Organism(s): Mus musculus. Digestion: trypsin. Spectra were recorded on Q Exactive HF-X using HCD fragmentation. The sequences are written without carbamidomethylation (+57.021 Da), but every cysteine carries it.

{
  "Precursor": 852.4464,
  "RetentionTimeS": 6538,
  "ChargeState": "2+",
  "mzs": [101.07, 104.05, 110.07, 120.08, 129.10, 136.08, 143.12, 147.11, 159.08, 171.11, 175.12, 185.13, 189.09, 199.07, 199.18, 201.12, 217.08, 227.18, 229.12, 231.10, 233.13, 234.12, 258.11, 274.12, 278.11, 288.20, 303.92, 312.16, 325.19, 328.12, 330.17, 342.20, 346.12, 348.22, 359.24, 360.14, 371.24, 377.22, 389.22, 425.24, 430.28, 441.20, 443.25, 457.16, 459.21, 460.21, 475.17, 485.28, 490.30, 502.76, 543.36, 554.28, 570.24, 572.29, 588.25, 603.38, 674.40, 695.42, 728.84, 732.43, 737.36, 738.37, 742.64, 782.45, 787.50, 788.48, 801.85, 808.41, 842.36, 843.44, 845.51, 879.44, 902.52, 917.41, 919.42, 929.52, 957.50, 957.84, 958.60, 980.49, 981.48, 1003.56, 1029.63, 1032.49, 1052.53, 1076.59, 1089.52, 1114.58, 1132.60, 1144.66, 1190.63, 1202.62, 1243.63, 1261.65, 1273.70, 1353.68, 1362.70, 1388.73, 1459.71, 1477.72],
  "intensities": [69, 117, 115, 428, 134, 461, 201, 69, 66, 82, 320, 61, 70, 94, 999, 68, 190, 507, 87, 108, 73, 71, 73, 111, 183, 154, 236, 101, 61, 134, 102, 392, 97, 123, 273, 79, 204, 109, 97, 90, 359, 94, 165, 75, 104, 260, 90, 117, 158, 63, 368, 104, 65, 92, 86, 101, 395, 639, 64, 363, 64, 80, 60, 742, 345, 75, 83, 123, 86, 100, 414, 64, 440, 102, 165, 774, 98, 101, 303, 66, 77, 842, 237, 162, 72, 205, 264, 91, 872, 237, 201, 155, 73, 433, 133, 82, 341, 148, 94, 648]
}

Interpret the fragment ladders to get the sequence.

The precursor, m/z 852.4464 with charge state 2+, has neutral mass 1702.878 Da.

Starting from water plus a proton (19.018), the y series reads from the C-terminus:
y1 175.12: +156.10 = R
y2 288.20: +113.08 = L/I
y3 359.24: +71.04 = A
y4 430.28: +71.04 = A
y5 543.36: +113.08 = L/I
y6 674.40: +131.04 = M
y7 787.50: +113.10 = L/I
y8 902.52: +115.02 = D
y9 1003.56: +101.04 = T
y10 1132.60: +129.04 = E
y11 1261.65: +129.05 = E
y12 1362.70: +101.05 = T
y13 1477.72: +115.02 = D
Last y ion to whole peptide (MH+): 226.17 = a gap consistent with L/I + L/I

b ions: N-terminus first, starting mass one proton (1.007):
b2 227.18: +226.17 = a gap consistent with L/I + L/I
b3 342.20: +115.02 = D
b4 443.25: +101.05 = T
b5 572.29: +129.04 = E
b(n) 917.41: +345.12 = a gap, left open

These steps get as far as [226.17]DTEETDLMLAALR, leaving the gaps open. Leu and Ile weigh the same, so both are written L.

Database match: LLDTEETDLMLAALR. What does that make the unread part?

LL accounts for the 226.17 gap (calc. 226.168).
Peptide mass: 1702.881 Da (calculated).

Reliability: near certain, 99%
Annotation: immonium M = 104.05; y1 = 175.12; int LA = 185.13; int DT-CO = 189.09; int DT-H2O = 199.07; a2 = 199.18; int LD-CO = 201.12; int DT = 217.08; b2 = 227.18; int LD = 229.12; int TE = 231.10; y2 = 288.20; int LDT-H2O = 312.16; int DTE-H2O = 328.12; int LDT = 330.17; b3 = 342.20; int DTE = 346.12; y3 = 359.24; int TEE = 360.14; b4-H2O = 425.24; y4 = 430.28; b4 = 443.25; int LDTE = 459.21; int DTEE = 475.17; y5 = 543.36; b5-H2O = 554.28; b5 = 572.29; y6 = 674.40; y7 = 787.50; prec-H2O²⁺ = 843.44; y8 = 902.52; b8 = 917.41; y9 = 1003.56; y10 = 1132.60; y11 = 1261.65; y12 = 1362.70; y13-H2O = 1459.71; y13 = 1477.72
Looks chimeric with: GTGTDEDALIEILTTR/2 at m/z 852.94, with b2 = 159.08; y3 = 377.22; y4 = 490.30; y5 = 603.38; y6 = 732.43; y7 = 845.51; y8 = 958.60; y9 = 1029.63; y10 = 1144.66; y11 = 1273.70; y12 = 1388.73